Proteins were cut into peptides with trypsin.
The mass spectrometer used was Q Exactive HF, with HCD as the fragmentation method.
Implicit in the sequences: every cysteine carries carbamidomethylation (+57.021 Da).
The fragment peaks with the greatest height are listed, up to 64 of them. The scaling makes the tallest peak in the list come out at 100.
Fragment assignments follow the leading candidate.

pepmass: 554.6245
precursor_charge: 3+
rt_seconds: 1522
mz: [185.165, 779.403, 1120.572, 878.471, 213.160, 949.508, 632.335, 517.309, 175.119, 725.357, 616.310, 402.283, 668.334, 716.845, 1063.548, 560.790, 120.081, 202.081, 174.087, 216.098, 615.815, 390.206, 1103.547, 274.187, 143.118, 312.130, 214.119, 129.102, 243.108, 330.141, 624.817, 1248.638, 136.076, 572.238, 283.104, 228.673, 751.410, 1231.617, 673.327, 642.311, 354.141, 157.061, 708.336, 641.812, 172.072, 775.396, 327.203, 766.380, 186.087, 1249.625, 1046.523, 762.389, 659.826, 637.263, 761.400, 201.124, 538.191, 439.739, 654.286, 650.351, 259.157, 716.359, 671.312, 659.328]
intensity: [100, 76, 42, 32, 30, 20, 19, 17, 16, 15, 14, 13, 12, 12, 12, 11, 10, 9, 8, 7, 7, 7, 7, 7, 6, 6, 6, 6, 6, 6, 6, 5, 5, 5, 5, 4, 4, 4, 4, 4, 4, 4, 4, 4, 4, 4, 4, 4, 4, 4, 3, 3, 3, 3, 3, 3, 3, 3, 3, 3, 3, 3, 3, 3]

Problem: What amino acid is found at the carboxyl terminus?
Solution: Arginine (R)

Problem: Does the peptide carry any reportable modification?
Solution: No, there is none to report.

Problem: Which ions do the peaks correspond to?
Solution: 120.081 is F immonium | 172.072 is internal-GN | 174.087 is internal-NS-CO | 175.119 is y(1) | 185.165 is a(2) | 186.087 is internal-QG | 202.081 is internal-NS | 213.160 is b(2) | 214.119 is internal-VN | 216.098 is internal-SQ | 243.108 is internal-GNA | 259.157 is y(4)++ | 274.187 is y(2) | 312.130 is internal-NSQ-H2O | 327.203 is b(3) | 330.141 is internal-NSQ | 390.206 is y(6)++ | 402.283 is y(3) | 439.739 is y(7)++ | 517.309 is y(4) | 560.790 is y(10)++ | 615.815 is y(11)-H2O++ | 616.310 is y(11)-NH3++ | 624.817 is y(11)++ | 632.335 is y(5) | 659.328 is y(12)-H2O++ | 659.826 is y(12)-NH3++ | 668.334 is y(12)++ | 716.845 is y(13)-NH3++ | 725.357 is y(13)++ | 761.400 is y(6)-H2O | 766.380 is b(8)-H2O | 779.403 is y(6) | 878.471 is y(7) | 949.508 is y(8) | 1046.523 is y(9)-NH3 | 1063.548 is y(9) | 1103.547 is y(10)-NH3 | 1120.572 is y(10) | 1248.638 is y(11)

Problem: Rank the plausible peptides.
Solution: IVNSQGNAVFDDKVR (99%)

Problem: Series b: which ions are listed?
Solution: b2 and b3.